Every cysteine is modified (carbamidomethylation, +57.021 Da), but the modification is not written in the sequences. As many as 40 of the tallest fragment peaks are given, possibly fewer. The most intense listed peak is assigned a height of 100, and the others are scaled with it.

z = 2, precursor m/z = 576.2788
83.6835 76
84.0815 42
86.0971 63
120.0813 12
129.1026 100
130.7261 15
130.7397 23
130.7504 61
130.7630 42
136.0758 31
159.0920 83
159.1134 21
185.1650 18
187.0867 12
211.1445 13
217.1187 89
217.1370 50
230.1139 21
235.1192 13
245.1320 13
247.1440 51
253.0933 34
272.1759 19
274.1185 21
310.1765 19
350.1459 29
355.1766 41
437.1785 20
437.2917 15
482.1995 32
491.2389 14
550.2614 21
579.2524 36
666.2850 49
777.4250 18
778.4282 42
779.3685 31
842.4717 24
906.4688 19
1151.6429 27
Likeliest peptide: VSWLSPHDPN [very strong, 99%]
Modifications: none
Calculated monoisotopic mass: 1150.5407 Da
Precursor error: +2.0 ppm
Matched intensity: 31%
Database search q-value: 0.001
Organism: Homo sapiens
Residues the ladder does not order: V1-W3, H7-D8, P9-N10
Labelled peaks:
- 86.0971: immonium L/I
- 159.0920: immonium W
- 159.1134: a2
- 230.1139: y2
- 350.1459: int(PHD)
- 355.1766: b3-H2O
- 437.1785: int(SPHD)
- 482.1995: y4
- 579.2524: y5
- 666.2850: y6
- 779.3685: y7

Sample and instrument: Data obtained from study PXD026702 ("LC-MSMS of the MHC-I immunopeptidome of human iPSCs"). In terms of species, the sample is from Homo sapiens. Sample details: strain: Fibro-iPSC; material: cells; treatment: untreated; extract: MHC class I immunoprecipitation (W6/32). The experiment did not involve protease digestion of the sample. Note that the instrument was Q Exactive HF.